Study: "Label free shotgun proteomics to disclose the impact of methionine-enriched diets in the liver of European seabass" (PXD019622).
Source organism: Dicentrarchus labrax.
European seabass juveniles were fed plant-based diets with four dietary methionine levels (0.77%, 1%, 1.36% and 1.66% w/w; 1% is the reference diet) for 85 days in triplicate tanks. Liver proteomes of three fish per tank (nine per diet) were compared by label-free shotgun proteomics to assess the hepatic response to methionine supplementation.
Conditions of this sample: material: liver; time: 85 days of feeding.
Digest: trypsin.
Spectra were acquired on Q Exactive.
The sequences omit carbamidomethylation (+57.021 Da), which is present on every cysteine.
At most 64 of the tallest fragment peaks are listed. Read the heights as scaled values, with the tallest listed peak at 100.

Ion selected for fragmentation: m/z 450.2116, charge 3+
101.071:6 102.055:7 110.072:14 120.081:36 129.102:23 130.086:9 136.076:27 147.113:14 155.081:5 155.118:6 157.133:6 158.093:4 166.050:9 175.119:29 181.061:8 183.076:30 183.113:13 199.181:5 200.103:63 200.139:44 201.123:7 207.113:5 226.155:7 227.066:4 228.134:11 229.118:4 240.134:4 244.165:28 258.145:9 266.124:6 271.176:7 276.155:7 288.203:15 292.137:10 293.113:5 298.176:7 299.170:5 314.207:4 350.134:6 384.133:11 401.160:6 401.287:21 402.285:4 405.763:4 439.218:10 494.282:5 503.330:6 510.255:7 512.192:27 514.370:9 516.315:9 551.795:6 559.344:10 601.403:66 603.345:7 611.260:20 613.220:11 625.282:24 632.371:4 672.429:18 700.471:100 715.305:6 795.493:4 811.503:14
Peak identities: immonium Q (101.071), immonium E (102.055), immonium H (110.072), y1-H2O (129.102), y1-NH3 (130.086), immonium Y (136.076), y1 (147.113), y2-H2O (258.145), y2 (276.155), b3 (384.133), y3 (439.218), y4 (510.255), b4 (512.192), b5 (611.260), y5 (625.282)
Candidate: DMHQVLDAYEK
Est. probability: 0.99
Mods: none
Elemental formula: C58H89N15O20S
Precursor error: +0.1 ppm
Intensity explained: 24%
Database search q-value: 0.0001
Taxon: Dicentrarchus labrax
Order not shown by the fragments: D1-H3
Probably co-isolated: AQVSLLIR (2+), giving y1 (175.119), b2 (200.103), y2 (288.203), b3 (299.170), y3 (401.287), y4 (514.370), y5 (601.403), y6 (700.471)